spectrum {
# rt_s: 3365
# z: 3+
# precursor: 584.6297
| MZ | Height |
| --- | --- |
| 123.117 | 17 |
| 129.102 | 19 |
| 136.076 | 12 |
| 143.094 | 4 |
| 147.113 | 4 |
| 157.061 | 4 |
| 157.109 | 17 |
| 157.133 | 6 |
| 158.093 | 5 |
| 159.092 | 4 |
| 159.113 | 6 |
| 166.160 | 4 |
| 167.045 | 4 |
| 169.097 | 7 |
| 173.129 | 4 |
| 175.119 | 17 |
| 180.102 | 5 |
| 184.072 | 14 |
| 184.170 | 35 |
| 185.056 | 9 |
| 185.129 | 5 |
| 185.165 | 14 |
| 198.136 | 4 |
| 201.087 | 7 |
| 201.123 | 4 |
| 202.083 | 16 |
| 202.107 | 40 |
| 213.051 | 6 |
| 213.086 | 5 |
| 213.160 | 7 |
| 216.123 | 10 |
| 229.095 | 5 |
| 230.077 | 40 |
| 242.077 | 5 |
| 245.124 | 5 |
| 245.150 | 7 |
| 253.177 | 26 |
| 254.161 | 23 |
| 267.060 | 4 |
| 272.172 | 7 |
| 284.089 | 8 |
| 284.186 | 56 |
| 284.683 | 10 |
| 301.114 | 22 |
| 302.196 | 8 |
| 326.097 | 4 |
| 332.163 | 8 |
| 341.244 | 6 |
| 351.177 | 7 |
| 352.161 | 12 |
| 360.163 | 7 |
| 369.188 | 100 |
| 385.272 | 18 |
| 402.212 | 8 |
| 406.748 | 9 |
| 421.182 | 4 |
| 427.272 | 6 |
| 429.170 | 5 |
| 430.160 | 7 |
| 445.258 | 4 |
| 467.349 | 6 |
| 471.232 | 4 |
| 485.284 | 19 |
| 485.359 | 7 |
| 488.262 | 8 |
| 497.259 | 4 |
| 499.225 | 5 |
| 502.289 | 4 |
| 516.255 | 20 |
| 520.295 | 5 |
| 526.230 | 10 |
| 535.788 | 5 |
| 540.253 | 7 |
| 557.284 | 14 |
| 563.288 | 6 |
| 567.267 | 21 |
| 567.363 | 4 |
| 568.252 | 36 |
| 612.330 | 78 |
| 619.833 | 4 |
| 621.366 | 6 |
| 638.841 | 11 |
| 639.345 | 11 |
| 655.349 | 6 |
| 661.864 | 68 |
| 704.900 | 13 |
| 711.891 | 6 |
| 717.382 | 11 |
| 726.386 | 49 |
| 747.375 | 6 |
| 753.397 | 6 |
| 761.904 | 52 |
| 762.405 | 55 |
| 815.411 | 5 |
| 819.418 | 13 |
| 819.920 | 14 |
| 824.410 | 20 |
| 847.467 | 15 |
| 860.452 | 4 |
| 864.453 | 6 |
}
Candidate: NDAEVGYRPEFLVSR (very strong)
Monoisotopic mass: 1750.8638 Da; Mass error: +2.0 ppm; Matched intensity: 38%; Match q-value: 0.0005; Protein: glycerophosphodiester phosphodiesterase (Esi_0132_0008, D8LEK2); Species: Ectocarpus siliculosus
Identified fragments: 612.330: y10++; 661.864: y11++; 762.405: y13++ iso1; 761.904: y13++; 726.386: y12++; 230.077: b2+; 301.114: b3+; 175.119: y1+; 157.109: y1-H2O+; 202.083: a2+; 847.467: y7+; 819.920: y14++ iso1; 819.418: y14++; 136.076: immonium Y; 717.382: y12-H2O++; 284.089: b3-NH3+; 430.160: b4+; 213.051: b2-NH3+; 621.366: y5+; 753.397: y13-NH3++; 158.093: y1-NH3+; 245.124: y2-NH3+; 502.289: y8++

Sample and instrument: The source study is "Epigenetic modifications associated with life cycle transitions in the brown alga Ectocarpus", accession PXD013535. This one is from Ectocarpus siliculosus. Proteins were cut into peptides with trypsin. Note that the data were acquired on Q Exactive HF-X with HCD fragmentation.